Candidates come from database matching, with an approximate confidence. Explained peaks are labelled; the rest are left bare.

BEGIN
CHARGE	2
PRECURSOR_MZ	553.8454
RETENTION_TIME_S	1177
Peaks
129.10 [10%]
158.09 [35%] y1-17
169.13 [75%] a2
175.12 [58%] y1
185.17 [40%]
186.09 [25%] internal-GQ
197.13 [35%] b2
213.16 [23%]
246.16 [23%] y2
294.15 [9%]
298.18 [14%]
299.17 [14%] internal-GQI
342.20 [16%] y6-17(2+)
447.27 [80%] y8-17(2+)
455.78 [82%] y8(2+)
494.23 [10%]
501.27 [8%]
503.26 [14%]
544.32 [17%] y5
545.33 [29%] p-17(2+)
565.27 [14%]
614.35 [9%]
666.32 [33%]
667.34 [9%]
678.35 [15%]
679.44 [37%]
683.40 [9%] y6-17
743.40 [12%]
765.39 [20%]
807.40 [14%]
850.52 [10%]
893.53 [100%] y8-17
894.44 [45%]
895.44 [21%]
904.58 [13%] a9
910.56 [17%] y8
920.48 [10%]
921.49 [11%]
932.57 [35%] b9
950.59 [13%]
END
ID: PVPIRGQIAR (prob. 70%)

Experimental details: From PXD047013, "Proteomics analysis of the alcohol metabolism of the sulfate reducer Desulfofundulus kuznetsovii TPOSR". The sample is from Desulfofundulus sp. TPOSR. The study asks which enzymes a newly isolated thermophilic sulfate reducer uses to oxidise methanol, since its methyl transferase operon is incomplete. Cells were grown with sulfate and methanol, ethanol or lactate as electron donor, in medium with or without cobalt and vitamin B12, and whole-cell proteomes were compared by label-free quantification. Cell pellets sonicated in Tris-HCl, reduced (DTT), denatured (urea), alkylated (acrylamide), protein aggregation capture on magnetic beads, trypsin digestion, C8 cleanup; nanoLC C18 50 min gradient, Orbitrap Exploris 480 MS/MS, label-free quantification. Sample conditions: strain: TPOSR (DSM 110707); genome: GCF_011393055.1; material: cells; treatment: lactate (20 mM) as electron donor; time: mid-exponential phase. Digestion was done with trypsin. MS instrument: Orbitrap Exploris 480 | fragmentation: HCD.